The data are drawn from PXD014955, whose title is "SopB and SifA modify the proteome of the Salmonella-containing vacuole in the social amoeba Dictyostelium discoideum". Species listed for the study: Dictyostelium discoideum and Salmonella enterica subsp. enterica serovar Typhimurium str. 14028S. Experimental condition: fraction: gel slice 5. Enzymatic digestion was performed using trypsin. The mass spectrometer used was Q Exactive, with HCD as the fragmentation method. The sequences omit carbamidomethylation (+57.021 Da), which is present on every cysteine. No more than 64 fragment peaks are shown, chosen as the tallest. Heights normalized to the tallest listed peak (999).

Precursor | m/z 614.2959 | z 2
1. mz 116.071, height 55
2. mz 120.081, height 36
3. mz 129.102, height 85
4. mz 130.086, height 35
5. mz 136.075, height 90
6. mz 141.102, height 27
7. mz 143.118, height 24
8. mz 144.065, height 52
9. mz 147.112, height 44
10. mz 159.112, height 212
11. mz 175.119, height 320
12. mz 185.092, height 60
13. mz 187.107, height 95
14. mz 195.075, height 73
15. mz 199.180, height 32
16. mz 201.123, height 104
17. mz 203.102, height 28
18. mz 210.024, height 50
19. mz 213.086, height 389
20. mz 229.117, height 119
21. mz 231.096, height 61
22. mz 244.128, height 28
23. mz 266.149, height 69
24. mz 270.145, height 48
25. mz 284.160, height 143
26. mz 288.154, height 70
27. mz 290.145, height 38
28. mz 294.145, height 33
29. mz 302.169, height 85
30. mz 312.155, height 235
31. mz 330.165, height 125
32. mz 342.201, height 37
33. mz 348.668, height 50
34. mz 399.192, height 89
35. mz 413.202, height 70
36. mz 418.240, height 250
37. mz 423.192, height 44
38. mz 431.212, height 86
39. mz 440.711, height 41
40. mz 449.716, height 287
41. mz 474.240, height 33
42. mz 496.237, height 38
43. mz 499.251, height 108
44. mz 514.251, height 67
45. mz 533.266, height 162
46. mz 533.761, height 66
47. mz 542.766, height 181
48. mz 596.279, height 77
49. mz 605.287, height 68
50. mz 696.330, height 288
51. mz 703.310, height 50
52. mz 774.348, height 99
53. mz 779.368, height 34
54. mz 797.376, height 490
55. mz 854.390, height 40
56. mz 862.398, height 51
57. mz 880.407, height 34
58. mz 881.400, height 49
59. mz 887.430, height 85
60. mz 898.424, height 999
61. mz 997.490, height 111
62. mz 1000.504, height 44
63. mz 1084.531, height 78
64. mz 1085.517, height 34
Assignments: 116.071 a_1; 136.075 Imm-Y; 144.065 b_1; 159.112 int(SV-CO); 175.119 y_1; 187.107 int(SV); 201.123 int(VT); 203.102 a_2; 213.086 b_2-H2O; 231.096 b_2; 244.128 int(DK); 270.145 int(SVT-H2O); 288.154 int(SVT); 290.145 y_2; 302.169 a_3; 312.155 b_3-H2O; 330.165 b_3; 348.668 y_5^2; 399.192 y_6^2; 413.202 b_4-H2O; 418.240 y_3; 431.212 b_4; 440.711 y_7-H2O^2; 449.716 y_7^2; 499.251 y_8^2; 514.251 b_5-H2O; 533.266 y_4; 533.761 y_9-H2O^2; 542.766 y_9^2; 605.287 precursor-H2O^2; 696.330 y_5; 779.368 y_6-H2O; 797.376 y_6; 880.407 y_7-H2O; 881.400 y_7-NH3; 898.424 y_7; 997.490 y_8; 1084.531 y_9
Peptide call: [+42.0106]-TSVTTYDKDR
P(correct): 99%
Molecular formula: C51H82N14O21; Calculated monoisotopic mass: 1226.5779 Da; Error: -0.5 ppm; Explained intensity: 79%; Bonds covered: 9 of 9; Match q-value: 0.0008; Source protein: WD40 repeat-containing protein (utp5, Q8T2Q3); Measured neutral mass: 1226.577 Da; Order not fixed by the main ion series: none